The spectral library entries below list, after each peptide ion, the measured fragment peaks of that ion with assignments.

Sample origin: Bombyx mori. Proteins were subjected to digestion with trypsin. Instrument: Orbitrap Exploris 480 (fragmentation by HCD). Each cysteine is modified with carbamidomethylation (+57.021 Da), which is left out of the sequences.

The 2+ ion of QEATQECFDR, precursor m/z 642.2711
136.076 131
145.097 92 int. AT-CO
147.113 130
173.093 83 int. AT
175.120 504 y(1)
195.077 122
212.103 260
213.087 113
221.129 999
230.114 278 a(2)
240.099 244 b(2)-H2O
241.081 161 b(2)-NH3
249.124 287
258.107 184 b(2)
290.147 108 y(2)
311.136 91 b(3)-H2O
312.120 118 b(3)-NH3
377.204 125
395.156 131
412.184 83 b(4)-H2O
413.168 108 b(4)-NH3
437.216 103 y(3)
476.272 88
578.310 81
597.247 307 y(4)
606.287 82
624.275 167
624.758 114
633.266 663 precursor-H2O^2
726.289 468 y(5)
740.371 215
789.413 71
837.320 179 y(6)-NH3
846.434 189
854.347 340 y(6)
933.467 241
955.398 389 y(7)
1026.434 608 y(8)
1034.515 342
1155.469 89 y(9)
Confidence: confident